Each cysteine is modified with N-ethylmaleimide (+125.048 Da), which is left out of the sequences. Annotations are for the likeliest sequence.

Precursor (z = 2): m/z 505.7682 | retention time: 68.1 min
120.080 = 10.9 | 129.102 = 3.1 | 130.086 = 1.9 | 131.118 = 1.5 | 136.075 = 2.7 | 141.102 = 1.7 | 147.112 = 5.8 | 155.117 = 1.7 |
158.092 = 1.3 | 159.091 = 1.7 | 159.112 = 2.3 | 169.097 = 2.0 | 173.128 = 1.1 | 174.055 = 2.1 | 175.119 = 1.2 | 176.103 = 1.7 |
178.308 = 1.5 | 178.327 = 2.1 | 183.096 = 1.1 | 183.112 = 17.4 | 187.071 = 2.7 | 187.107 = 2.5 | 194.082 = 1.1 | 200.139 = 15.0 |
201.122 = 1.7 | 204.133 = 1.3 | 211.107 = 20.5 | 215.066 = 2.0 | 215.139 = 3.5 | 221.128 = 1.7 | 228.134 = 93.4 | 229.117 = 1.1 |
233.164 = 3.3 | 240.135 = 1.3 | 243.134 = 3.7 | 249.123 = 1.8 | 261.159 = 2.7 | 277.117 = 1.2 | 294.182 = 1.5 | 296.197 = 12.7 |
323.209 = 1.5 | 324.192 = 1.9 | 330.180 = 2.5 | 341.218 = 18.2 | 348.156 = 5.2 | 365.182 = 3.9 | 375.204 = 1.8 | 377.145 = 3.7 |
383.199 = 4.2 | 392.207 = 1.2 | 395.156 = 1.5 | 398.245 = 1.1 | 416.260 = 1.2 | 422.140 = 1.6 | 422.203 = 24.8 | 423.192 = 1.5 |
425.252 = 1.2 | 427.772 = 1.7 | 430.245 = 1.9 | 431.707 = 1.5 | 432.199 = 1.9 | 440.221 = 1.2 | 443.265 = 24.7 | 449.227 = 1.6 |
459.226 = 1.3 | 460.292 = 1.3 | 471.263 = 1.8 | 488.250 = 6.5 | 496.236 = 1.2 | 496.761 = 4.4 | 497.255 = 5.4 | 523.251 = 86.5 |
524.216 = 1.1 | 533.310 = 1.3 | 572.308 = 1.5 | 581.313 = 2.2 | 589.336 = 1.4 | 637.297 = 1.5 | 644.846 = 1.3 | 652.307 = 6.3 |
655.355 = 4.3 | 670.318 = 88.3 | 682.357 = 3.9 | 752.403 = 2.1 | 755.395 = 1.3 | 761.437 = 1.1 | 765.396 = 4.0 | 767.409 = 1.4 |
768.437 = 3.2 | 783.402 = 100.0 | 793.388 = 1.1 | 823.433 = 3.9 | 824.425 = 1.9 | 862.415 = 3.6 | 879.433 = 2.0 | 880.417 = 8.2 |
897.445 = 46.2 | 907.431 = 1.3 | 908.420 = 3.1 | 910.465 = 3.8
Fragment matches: 147.112 is y1, 365.182 is y2, 422.203 is y3, 523.251 is y4, 670.318 is y5, 783.402 is y6, 392.207 is y6²⁺, 897.445 is y7, 449.227 is y7²⁺, 228.134 is b2, 341.218 is b3, 589.336 is b5, 129.102 is y1-H2O, 130.086 is y1-NH3, 348.156 is y2-NH3, 652.307 is y5-H2O, 765.396 is y6-H2O, 383.199 is y6-H2O²⁺, 879.433 is y7-H2O, 880.417 is y7-NH3, 440.221 is y7-H2O²⁺, 211.107 is b2-NH3, 323.209 is b3-H2O, 324.192 is b3-NH3, 471.263 is b4-NH3, 572.308 is b5-NH3, 200.139 is a2, 496.761 is precursor-H2O²⁺, 497.255 is precursor-NH3²⁺, 221.128 is FT-CO internal, 233.164 is LF-CO internal, 249.123 is FT internal, 261.159 is LF internal, 375.204 is NLF internal, 377.145 is TGW(+31.99) internal, 524.216 is FTGW(+31.99) internal, 120.080 is imm F, 159.091 is imm W
Match: LNLFTGW(+31.99)K
How sure: 0.90
Modifications: dioxidation on W7 | Formula: C48H71N11O13 | Mass error: -1.4 ppm | Backbone bonds with an ion: 7 of 7 | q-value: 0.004 | Precursor neutral mass: 1009.522 Da

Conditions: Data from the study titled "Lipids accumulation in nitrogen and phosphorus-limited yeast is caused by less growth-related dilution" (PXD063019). Species in the dataset: Yarrowia lipolytica and Rhodotorula toruloides. Experimental condition: strain: IFO0880; material: cells; method: label-free data-dependent acquisition, Orbitrap Fusion Lumos. Cleavage enzyme: trypsin. Fragmentation type: HCD.